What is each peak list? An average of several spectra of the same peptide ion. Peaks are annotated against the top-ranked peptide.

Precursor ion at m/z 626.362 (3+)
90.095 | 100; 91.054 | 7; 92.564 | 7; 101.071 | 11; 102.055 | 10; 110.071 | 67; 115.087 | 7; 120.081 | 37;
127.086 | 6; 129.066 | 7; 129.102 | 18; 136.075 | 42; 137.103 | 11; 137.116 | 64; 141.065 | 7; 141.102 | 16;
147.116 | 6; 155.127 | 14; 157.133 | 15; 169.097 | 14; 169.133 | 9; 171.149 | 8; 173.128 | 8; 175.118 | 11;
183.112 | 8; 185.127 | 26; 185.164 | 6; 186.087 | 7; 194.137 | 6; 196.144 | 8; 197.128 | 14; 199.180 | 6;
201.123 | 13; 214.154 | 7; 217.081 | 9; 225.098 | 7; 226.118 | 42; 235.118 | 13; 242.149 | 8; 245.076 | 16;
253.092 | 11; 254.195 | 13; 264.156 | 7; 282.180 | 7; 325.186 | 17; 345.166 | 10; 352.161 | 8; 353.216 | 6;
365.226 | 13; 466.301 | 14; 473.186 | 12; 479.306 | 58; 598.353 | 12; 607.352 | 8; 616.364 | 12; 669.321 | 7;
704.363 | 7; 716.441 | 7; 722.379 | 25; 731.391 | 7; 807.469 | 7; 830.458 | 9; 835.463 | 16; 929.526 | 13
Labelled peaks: 101.071 (immonium Q), 102.055 (immonium E), 110.071 (immonium H), 137.116 (y1-H2O), 155.127 (y1), 254.195 (y2), 325.186 (internal PQV), 352.161 (internal VDH), 365.226 (b3), 473.186 (internal DELD), 479.306 (y4), 607.352 (b5), 616.364 (y5), 704.363 (b6-H2O), 722.379 (b6), 731.391 (y6), 807.469 (a7), 830.458 (y7), 835.463 (b7), 929.526 (y8)
Best candidate: K(+8)LDELDLIVVDHPQVK(+8), 99%
Theoretical neutral mass: 1876.0641 Da
Explained intensity: 39%
Bonds covered: 11 of 15
Protein match: Putative glucose-6-phosphate 1-epimerase (yeaD, P39173)
Location: 22-37
Species: Escherichia coli
Residues whose order the peaks leave open: K1-D3, E4-L5, P13-Q14

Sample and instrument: The sample originates from Escherichia coli. Fragmentation technique: HCD.